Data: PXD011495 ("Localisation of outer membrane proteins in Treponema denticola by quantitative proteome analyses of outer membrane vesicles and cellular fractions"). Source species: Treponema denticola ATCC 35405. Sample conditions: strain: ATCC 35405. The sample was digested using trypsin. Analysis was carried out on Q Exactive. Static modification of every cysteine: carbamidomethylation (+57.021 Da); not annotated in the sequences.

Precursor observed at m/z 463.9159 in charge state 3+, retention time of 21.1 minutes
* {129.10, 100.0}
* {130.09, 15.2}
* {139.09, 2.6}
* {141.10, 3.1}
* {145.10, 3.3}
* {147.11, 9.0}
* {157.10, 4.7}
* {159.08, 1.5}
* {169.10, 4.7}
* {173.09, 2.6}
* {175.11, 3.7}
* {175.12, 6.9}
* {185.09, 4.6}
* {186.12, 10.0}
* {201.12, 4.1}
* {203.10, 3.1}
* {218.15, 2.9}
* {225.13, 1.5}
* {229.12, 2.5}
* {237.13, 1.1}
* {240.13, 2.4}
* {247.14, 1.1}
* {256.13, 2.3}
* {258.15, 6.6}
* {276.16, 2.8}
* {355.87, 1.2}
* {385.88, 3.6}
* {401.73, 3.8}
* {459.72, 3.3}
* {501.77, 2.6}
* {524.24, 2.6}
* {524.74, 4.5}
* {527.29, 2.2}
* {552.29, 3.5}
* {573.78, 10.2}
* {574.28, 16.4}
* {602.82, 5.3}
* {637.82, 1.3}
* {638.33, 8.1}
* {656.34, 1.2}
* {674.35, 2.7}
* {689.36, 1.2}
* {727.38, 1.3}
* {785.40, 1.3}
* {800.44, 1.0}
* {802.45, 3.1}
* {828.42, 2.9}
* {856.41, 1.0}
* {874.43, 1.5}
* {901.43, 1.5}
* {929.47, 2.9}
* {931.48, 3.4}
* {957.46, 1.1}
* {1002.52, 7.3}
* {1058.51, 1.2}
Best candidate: GKTTAELRQEEK - 0.99
Chemical formula: C57H100N18O22 | Monoisotopic mass: 1388.7260 Da | Error: -0.1 ppm | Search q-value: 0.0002 | Protein match: Flagellar protein FliL (fliL, F7IU92) | Residues: 138-149 | Species: Treponema denticola | Order not fixed by the main ion series: G1-K2, R8-Q9
Peak identities: 129.10 -> y(1)-H2O; 130.09 -> y(1)-NH3; 186.12 -> b(2); 147.11 -> y(1); 1002.52 -> y(8); 258.15 -> y(2)-H2O; 602.82 -> y(10)^2; 169.10 -> b(2)-NH3; 401.73 -> y(6)^2; 552.29 -> y(9)^2; 931.48 -> y(7); 203.10 -> y(3)^2; 802.45 -> y(6); 276.16 -> y(2); 501.77 -> y(8)^2; 527.29 -> int(ELRQ); 689.36 -> y(5)